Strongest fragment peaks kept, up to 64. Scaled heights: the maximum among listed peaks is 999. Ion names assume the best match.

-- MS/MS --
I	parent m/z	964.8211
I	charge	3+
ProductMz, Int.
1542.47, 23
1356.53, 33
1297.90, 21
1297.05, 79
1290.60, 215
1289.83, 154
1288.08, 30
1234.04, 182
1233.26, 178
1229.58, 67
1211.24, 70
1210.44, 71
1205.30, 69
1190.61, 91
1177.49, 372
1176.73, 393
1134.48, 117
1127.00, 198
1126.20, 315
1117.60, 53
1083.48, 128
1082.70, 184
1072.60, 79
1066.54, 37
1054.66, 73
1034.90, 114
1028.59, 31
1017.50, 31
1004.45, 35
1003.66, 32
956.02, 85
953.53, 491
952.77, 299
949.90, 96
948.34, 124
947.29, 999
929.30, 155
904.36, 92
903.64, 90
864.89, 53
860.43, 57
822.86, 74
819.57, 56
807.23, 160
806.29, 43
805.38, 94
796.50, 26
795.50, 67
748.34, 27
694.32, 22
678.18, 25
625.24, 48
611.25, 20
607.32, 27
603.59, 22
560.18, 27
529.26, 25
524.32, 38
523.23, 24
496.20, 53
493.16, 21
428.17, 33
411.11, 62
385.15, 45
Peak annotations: 496.20 = y4; 611.25 = y5; 748.34 = y6; 805.38 = y7; 904.36 = y8; 1017.50 = y9; 952.77 = y17++; 1003.66 = y18++; 1082.70 = y20++; 1126.20 = y21++; 1176.73 = y22++; 1233.26 = y23++; 1289.83 = y24++; 428.17 = b3; 1117.60 = b10; 411.11 = b3-NH3; 523.23 = b4-H2O; 524.32 = b4-NH3; 625.24 = b5-NH3; 806.29 = y7 M+1
Assignment: QWLLTSGTTEANAWKSTLVGHDTFTK
Reliability: confident
Mods: none; Elemental formula: C130H198N34O41; Calculated monoisotopic mass: 2891.4454 Da; Share of listed intensity explained: 31%; Backbone bonds with an ion: 14 of 25; Organism: Streptomyces avidinii; Measured neutral mass: 2891.441 Da

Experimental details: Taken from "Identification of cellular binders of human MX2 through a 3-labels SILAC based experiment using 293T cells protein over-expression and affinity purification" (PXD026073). The sample was obtained from Homo sapiens. Recorded for this sample: strain: 293T; material: cell lysate; extract: streptavidin affinity purification. Peptides were produced with trypsin as the protease. Source instrument: LTQ Orbitrap Velos. Fragment tolerance: 0.5 m/z.